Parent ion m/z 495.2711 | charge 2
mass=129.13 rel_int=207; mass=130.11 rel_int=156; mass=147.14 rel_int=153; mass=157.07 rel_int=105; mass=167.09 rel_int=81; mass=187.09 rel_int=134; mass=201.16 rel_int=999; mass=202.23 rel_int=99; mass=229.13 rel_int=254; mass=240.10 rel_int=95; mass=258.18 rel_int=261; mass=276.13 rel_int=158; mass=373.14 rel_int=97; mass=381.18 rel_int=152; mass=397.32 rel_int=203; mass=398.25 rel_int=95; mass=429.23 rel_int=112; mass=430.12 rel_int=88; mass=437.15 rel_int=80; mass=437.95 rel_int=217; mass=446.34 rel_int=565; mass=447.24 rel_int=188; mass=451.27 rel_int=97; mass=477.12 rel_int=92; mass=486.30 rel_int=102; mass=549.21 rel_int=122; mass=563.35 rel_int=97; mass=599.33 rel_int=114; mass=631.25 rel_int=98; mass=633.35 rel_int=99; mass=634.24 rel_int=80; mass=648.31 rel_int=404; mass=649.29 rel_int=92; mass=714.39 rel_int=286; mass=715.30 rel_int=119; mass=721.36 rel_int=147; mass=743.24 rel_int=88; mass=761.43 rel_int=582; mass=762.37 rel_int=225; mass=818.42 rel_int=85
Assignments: 129.13 is y(1)-H2O | 147.14 is y(1) | 201.16 is a(2) | 229.13 is b(2) | 258.18 is y(2)-H2O | 276.13 is y(2) | 373.14 is y(3)-H2O | 381.18 is y(6)^2 | 437.95 is y(7)^2 | 486.30 is precursor-H2O^2 | 599.33 is b(5) | 648.31 is y(5) | 649.29 is y(5) 13C | 714.39 is b(6) | 715.30 is b(6) 13C | 761.43 is y(6) | 762.37 is y(6) 13C
First choice: DLLTRDEK (99%)
Formula: C41H72N12O16 | Error: +8.8 ppm | Backbone bonds with an ion: 6 of 7

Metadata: Taxonomy: Saccharomyces cerevisiae. The study examines how the TORC1 regulators Ait1, Gcn2 and SEAC/GATOR tune TORC1 signalling in budding yeast as cells shift from glutamine to proline medium and then to complete nitrogen starvation. Phosphoproteomics, with total protein measured from the enrichment flow-through, is compared across mutant strains and nitrogen conditions. For digestion, trypsin was used. Acquisition instrument: Orbitrap Fusion Lumos. The fragment scans are low resolution (about ±0.5 m/z).